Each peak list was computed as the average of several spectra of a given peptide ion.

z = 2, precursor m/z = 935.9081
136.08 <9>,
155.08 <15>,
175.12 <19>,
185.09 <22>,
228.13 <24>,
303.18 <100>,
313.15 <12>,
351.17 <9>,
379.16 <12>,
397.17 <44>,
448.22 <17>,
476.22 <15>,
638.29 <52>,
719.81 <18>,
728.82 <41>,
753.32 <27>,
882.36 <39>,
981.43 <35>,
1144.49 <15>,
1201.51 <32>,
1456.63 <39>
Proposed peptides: {"Q[-17.0265]TTTPGTGYVEDGYDQR": "confident"}
Modified residues: cyclisation to pyroglutamate on Q1
Bonds covered: 9 of 16
Protein's organism: Escherichia coli
Residues whose order the peaks leave open: Q1-T4, P5-T7, G13-D15
Interpreted peaks:
imm(Y): 136.08
internal-PG: 155.08
y1: 175.12
a2: 185.09
y2: 303.18
internal-PGTG: 313.15
internal-GTGY: 379.16
b4-18: 397.17
internal-PGTGY: 476.22
y5: 638.29
y13-18(2+): 719.81
y13(2+): 728.82
y6: 753.32
y7: 882.36
y8: 981.43
y9: 1144.49
y10: 1201.51
y13: 1456.63

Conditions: Source organism: Escherichia coli. Fragmentation used: HCD.